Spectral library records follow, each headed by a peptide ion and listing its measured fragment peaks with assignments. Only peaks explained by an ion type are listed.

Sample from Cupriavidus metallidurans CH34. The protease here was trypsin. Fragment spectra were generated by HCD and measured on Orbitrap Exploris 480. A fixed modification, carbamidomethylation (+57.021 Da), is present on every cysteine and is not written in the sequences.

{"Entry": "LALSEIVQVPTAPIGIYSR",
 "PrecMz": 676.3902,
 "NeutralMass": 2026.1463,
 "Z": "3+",
 "mass_to_charge": [155.082,157.133,169.097,171.113,173.092,173.129,175.119,181.097,183.113,183.149,185.128,185.165,199.107,200.139,201.124,211.144,213.160,217.081,228.134,268.165,272.161,298.213,312.157,330.167,341.219,342.203,401.205,403.231,425.217,429.232,443.252,486.290,496.276,514.286,537.801,595.321,609.361,627.370,708.411,726.440,788.438,805.456,854.507,876.497,953.567,977.544,1056.587,1074.594,1173.658],
 "ab": [8,48,7,17,4,5,18,28,7,29,50,6,12,11,8,12,6,9,19,6,6,6,9,19,11,6,5,19,7,7,5,6,13,21,7,44,5,17,16,7,9,85,12,25,5,17,20,100,7],
 "assignment": ["int TA-18","a2","int AP","int IG","int TA","int LS-28","y1","int PT-18","int LS-18","int PI-28","b2","int IV-28","int PT","int VQ-28","int LS","int PI","int IV","int SE","int VQ","int PIG","int ALS","b3","int LSE-18","int LSE","int IVQ","int EIV","int ALSE","y7^2+","y3","int SEIV","int LSEI","a5","b5-18","b5","y10^2+","y5","b6-18","b6","y6","b7","y7-17","y7","b8","y8","b9","y9","y10-18","y10","y11"]}
Estimated probability: 99%

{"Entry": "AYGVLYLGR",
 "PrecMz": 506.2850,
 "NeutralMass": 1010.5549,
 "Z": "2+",
 "mass_to_charge": [136.076,143.117,158.092,171.112,175.119,207.113,215.113,221.092,232.141,235.107,249.160,270.181,277.155,292.129,320.160,328.198,345.225,508.288,621.372,720.436,777.461],
 "ab": [100,4,5,5,12,79,6,7,7,28,7,10,8,32,4,7,13,30,55,11,85],
 "assignment": ["imm Y","int LG-28","y1-17","int LG","y1","a2","y2-17","int YG","y2","b2","int LY-28","int GVL","int LY","b3","int YGV","y3-17","y3","y4","y5","y6","y7"]}
Estimated probability: 99%

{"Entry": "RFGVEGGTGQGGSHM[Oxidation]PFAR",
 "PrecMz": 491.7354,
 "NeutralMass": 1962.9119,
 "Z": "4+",
 "mass_to_charge": [158.092,175.119,245.642,246.154,295.158,304.175,323.669,339.141,355.689,361.198,387.687,393.225,431.216,432.272,456.227,459.715,460.267,479.215,488.226,543.252,543.746,548.767,561.313,572.261,573.315,580.765,589.309,618.332,637.311,646.327,655.295,675.354,685.337,688.314,703.349,710.376,774.363,797.400,843.406,854.427,861.413,911.452,975.445],
 "ab": [8,25,4,6,7,7,4,7,16,56,14,5,9,59,36,6,100,4,35,6,14,18,18,4,37,15,39,7,17,17,6,12,6,5,32,11,5,6,5,6,6,22,7],
 "assignment": ["y1-17","y1","y4^2+","y2","b5^2+","b2","b6^2+","int GGSH","y6-64^2+","b3","y6^2+","y3","b9^2+","a4","y9-64^2+","y8^2+","b4","y9-18^2+","y9^2+","b12-18^2+","b12-17^2+","y11-64^2+","a5","y11-17^2+","y5-64","y11^2+","b5","a6","y5","b6","b14-18^2+","a7","b7-18","y14^2+","b7","y6-64","y6","y7-64","b9-18","y8-64","b9","y9-64","y9"]}
Estimated probability: 99%

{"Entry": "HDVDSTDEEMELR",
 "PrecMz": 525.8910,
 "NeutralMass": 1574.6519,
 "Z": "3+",
 "mass_to_charge": [158.092,175.119,253.093,271.176,288.203,334.152,352.162,399.235,417.245,467.187,536.212,548.286,637.250,655.275,659.311,677.328,752.284,770.298,788.362,806.368,899.333,921.394],
 "ab": [30,100,78,14,84,20,43,12,55,64,29,99,21,8,20,56,8,45,18,39,19,26],
 "assignment": ["y1-17","y1","b2","y2-17","y2","b3-18","b3","y3-18","y3","b4","b5-18","y4","b6-18","b6","y5-18","y5","b7-18","b7","y6-18","y6","b8","y7"]}
Estimated probability: 99%